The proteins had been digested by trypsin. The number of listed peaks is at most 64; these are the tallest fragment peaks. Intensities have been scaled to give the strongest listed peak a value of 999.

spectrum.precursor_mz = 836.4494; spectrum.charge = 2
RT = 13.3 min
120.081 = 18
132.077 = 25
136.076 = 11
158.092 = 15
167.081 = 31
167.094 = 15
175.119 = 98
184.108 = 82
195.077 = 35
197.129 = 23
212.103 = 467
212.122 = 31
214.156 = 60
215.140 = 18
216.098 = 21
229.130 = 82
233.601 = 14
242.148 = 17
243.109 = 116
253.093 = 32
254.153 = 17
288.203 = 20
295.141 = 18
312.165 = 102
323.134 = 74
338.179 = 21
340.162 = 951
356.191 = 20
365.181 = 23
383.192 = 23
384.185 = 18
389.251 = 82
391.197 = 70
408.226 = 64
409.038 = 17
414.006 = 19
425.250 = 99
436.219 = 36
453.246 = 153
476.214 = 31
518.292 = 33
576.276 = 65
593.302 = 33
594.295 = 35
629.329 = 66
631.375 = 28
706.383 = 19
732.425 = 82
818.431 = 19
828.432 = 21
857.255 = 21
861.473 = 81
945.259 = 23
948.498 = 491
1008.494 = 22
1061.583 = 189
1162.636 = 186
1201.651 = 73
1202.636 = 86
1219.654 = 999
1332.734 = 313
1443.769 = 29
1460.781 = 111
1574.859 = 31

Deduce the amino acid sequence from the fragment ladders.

Neutral precursor mass: 1670.884 Da, from m/z 836.4494 at charge 2+.

From a start of water plus a proton (19.018), the y ions read from the C-terminal end:
y1 175.119: +156.101 = R
y2 288.203: +113.084 = L/I
y3 389.251: +101.048 = T
y4 518.292: +129.041 = E
y5 631.375: +113.083 = L/I
y6 732.425: +101.050 = T
y7 861.473: +129.048 = E
y8 948.498: +87.025 = S
y9 1061.583: +113.085 = L/I
y10 1162.636: +101.053 = T
y11 1219.654: +57.018 = G
y12 1332.734: +113.080 = L/I
y13 1460.781: +128.047 = Q
Spacing between the final y ion and MH+: 211.11 = a gap, perhaps N + P

We read the b series from the N-terminus, starting from a proton (1.007):
b2 212.103: +211.096 = a gap, perhaps N + P
b3 340.162: +128.059 = Q
b4 453.246: +113.084 = L/I

Sequence with mass gaps: [gap 211.096]QLGTLSETLETLR. L is written for L/I.

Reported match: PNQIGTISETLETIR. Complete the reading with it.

211.096 Da is PN, whose residues add up to 211.096.
Whole peptide: calculated 1670.884 Da, measured 1670.884.

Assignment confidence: 99%
Ions assigned:
y11	1219.654
b3	340.162
y8	948.498
b2	212.103
y12	1332.734
y9	1061.583
y10	1162.636
b4	453.246
internal-NQ	243.109
y13	1460.781
a3	312.165
a4	425.250
y1	175.119
y11-NH3	1202.636
y6	732.425
a2	184.108
y3	389.251
y7	861.473
b3-NH3	323.134
y11-H2O	1201.651
internal-QI-CO	214.156
b4-NH3	436.219
b6-NH3	594.295
b2-NH3	195.077
b6-H2O	593.302
y4	518.292
y13-NH3	1443.769
y5	631.375
internal-TI-H2O	197.129
internal-NQI	356.191
y2	288.203
b7-H2O	706.383
internal-TI	215.140
internal-QI	242.148
y1-NH3	158.092